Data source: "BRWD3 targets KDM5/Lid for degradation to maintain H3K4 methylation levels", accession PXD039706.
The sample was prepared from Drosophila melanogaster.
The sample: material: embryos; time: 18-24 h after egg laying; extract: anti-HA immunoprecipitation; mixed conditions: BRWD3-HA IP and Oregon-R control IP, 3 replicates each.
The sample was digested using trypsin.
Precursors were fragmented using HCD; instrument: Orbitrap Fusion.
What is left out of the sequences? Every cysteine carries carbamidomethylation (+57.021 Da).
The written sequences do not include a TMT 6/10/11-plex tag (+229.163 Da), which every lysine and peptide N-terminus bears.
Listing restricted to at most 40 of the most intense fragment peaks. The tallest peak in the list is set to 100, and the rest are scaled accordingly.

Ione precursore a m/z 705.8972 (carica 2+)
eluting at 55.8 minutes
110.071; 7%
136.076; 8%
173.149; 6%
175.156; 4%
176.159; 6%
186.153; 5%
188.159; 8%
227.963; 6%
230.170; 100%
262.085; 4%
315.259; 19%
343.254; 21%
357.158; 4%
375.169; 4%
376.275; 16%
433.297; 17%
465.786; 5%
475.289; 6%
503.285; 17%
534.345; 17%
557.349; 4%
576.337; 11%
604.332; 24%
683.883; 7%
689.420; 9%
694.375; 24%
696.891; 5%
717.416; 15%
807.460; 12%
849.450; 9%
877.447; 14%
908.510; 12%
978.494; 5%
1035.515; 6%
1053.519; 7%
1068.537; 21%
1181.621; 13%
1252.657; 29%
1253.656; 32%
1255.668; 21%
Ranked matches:
  LCTLCTGK [0.99]
Modifications: only the fixed ones
Chemical formula: C54[13C]8H109N13[15N]2O17S2
Monoisotopic mass: 1409.7776 Da
Error: +1.6 ppm
Intensity explained: 70%
Bonds covered: 7 of 7
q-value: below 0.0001
Observed mass: 1409.780 Da
Peaks accounted for: cleaved tag 230.170, int. CT 262.085, a(1) 315.259, b(1) 343.254, int. CTL-H2O 357.158, int. CTL 375.169, y(1) 376.275, y(2) 433.297, a(2) 475.289, b(2) 503.285, y(3) 534.345, a(3) 576.337, b(3) 604.332, a(4) 689.420, y(4) 694.375, precursor-H2O++ 696.891, b(4) 717.416, y(5) 807.460, a(5) 849.450, b(5) 877.447, y(6) 908.510, b(6) 978.494, b(7) 1035.515, y(7) 1068.537